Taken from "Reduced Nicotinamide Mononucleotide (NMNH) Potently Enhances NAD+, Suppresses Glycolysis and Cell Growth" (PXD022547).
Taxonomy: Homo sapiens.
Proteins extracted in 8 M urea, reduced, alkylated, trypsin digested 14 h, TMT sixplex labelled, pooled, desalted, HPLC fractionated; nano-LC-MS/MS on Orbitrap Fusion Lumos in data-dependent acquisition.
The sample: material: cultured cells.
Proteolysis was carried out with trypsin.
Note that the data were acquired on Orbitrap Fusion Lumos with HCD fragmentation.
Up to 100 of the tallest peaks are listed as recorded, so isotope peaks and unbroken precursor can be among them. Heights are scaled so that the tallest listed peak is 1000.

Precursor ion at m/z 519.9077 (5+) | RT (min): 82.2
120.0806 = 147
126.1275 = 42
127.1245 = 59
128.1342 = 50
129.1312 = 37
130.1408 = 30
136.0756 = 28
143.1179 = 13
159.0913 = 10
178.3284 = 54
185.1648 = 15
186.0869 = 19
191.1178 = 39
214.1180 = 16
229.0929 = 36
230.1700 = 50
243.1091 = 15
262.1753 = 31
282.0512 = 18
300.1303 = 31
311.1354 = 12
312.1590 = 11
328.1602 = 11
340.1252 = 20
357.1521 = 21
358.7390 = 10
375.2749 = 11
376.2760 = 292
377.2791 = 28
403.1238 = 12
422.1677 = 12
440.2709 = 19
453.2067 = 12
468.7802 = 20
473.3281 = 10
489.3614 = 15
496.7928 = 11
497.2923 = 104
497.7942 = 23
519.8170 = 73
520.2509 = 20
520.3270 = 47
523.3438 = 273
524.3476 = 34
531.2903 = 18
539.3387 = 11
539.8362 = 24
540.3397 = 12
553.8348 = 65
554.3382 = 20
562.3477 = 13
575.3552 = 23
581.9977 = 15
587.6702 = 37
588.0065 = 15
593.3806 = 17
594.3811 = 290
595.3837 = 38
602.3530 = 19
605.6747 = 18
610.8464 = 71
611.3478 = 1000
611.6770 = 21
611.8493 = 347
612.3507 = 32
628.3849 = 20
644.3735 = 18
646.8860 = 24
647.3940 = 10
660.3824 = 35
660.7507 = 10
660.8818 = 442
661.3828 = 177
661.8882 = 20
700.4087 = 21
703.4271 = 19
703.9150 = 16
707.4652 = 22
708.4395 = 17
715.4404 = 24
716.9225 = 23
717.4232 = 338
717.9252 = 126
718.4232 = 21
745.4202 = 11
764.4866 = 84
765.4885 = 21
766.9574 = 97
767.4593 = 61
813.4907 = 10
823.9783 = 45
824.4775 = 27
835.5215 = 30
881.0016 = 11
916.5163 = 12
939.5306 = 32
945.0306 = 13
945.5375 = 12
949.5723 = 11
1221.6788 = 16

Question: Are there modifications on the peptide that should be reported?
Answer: Yep: a TMT 6/10/11-plex tag on the N-terminus, a TMT 6/10/11-plex tag on K1 and a TMT 6/10/11-plex tag on K18.

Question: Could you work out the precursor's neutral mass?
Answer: It comes to 2594.502 Da, via (m/z − 1.00728) × 5.

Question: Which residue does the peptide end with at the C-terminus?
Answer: That is lysine (K).

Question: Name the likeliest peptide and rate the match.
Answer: {"[TMT6plex]-K[TMT6plex]EYGGLDVLVNNAGIAFK[TMT6plex]": "99%"}

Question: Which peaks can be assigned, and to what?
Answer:
imm F 120.08
tag reporter 126.13
tag reporter 127.12
tag reporter 128.13
tag reporter 129.13
tag reporter 130.14
imm Y 136.08
int(NA) 186.09
int(VN) 214.12
int(NN) 229.09
tag ion 230.17
int(NAG) 243.11
y2^2 262.18
int(NNA) 300.13
int(VNN) 328.16
int(NNAG) 357.15
b2^2 358.74
y1 376.28
y1 13C 377.28
b3^2 440.27
b4^2 468.78
b5^2 497.29
b5^2 13C 497.79
y2 523.34
y2 13C 524.35
b6^2 553.83
b6^2 13C 554.34
y3 594.38
y3 13C 595.38
b7^2 611.35
b7^2 13C 611.85
b7^2 13C2 612.35
b8^2 660.88
b8^2 13C 661.38
b8^2 13C2 661.89
y4 707.47
b9^2 717.42
b9^2 13C 717.93
b9^2 13C2 718.42
y5 764.49
y5 13C 765.49
b10^2 766.96
b10^2 13C 767.46
b11^2 823.98
b11^2 13C 824.48
y6 835.52
b12^2 881.00
b13^2 916.52
b14^2 945.03
b14^2 13C 945.54
y7 949.57
b7 1221.68
Probable co-eluting peptide: [TMT6plex]-LLDELTLEGVAR [z=3] - y5 531.29, y6 644.37, b4 700.41, y7 745.42, b5 813.49